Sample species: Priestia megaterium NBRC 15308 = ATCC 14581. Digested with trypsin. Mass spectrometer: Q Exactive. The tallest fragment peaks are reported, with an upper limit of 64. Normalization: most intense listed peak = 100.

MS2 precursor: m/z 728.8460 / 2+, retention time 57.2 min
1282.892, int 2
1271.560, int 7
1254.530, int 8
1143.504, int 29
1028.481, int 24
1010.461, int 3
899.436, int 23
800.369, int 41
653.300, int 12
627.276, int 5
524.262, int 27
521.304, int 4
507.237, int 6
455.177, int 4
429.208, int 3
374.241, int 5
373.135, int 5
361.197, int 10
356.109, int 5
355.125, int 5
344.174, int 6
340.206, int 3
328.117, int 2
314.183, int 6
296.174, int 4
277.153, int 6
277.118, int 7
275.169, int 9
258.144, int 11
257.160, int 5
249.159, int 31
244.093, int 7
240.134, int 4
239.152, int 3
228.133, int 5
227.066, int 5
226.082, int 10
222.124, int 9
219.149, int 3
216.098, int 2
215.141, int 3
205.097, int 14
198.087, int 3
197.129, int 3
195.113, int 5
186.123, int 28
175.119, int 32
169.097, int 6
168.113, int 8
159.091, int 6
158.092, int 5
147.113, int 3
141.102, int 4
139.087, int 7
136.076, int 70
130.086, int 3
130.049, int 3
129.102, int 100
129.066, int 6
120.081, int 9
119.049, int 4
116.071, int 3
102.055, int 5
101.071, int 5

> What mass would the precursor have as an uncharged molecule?
1455.677 Da, where the mass equals 2 times (m/z − 1.00728).

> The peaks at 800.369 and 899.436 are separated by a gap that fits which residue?
The spacing comes out at 99.067. That corresponds to valine (V), residue mass 99.068.

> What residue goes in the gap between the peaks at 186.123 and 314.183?
A difference of 128.060 is observed; it matches glutamine (Q), residue mass 128.059.

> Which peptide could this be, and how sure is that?
GKQDEVFEYWR (0.99)

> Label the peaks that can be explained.
y1 (175.119), y2 (361.197), y3 (524.262), y4 (653.300), y5 (800.369), y6 (899.436), y7 (1028.481), y8 (1143.504), y9 (1271.560), b2 (186.123), b3 (314.183), b4 (429.208), y1-NH3 (158.092), y2-NH3 (344.174), y3-NH3 (507.237), y7-H2O (1010.461), y9-NH3 (1254.530), y9-H2O^2 (627.276), b2-H2O (168.113), b2-NH3 (169.097), b3-H2O (296.174), int. QD-CO (216.098), int. QD (244.093), int. KQ (257.160), int. FE (277.118), int. QDE-H2O (355.125), int. QDE (373.135), imm. Q (101.071), imm. E (102.055), imm. F (120.081), imm. Y (136.076), imm. W (159.091)

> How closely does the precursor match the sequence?
Calculated m/z 728.8464 implies an error of -0.6 ppm.

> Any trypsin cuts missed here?
The enzyme failed to cut after K2, giving a count of 1.